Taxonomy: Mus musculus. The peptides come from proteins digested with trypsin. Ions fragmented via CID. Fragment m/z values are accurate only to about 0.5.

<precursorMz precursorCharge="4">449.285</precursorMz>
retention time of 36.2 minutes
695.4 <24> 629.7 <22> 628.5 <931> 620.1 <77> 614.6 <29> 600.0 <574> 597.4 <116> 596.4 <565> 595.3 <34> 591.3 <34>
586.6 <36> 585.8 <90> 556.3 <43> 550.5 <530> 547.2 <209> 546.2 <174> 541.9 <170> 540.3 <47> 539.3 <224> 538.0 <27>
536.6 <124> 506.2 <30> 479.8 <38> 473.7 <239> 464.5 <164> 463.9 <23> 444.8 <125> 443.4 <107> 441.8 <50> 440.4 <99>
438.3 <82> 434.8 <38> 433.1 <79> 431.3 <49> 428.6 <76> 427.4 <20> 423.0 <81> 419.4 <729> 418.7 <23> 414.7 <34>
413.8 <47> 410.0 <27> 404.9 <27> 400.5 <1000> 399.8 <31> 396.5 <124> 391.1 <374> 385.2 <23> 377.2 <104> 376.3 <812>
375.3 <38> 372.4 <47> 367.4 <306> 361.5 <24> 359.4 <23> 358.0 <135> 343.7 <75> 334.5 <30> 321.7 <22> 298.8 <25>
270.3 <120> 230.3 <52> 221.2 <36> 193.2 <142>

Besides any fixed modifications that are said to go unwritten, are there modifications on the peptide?
Yes, the following: a TMT 6/10/11-plex tag on the N-terminus, a TMT 6/10/11-plex tag on K1 and a TMT 6/10/11-plex tag on K10.

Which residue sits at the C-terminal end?
Lysine [K].

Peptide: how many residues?
Length: 10 residues.

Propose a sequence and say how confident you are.
(+229.16)-K(+229.16)RPTSAVGYK(+229.16)
Estimated probability: 0.99

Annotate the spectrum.
y2++ = 270.3; b6+++ = 367.4; y1 = 376.3; y1 iso1 = 377.2; b7+++ = 400.5; b8+++ = 419.4; y6++ = 427.4; precursor-H2O++++ = 444.8; y2 = 539.3; y2 iso1 = 540.3; b6++ = 550.5; y3 = 596.4; y3 iso1 = 597.4; b7++ = 600.0; b8++ = 628.5; y4 = 695.4

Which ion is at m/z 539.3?
At m/z 539.3: y2, corresponding to the last 2 residues (YK), charge 1+.

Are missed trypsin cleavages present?
The number of missed sites is 1: after K1.

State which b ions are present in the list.
b6, b7 and b8.

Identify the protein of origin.
Kinesin-like protein KIF3C (Kif3c, O35066), residues 678 to 687.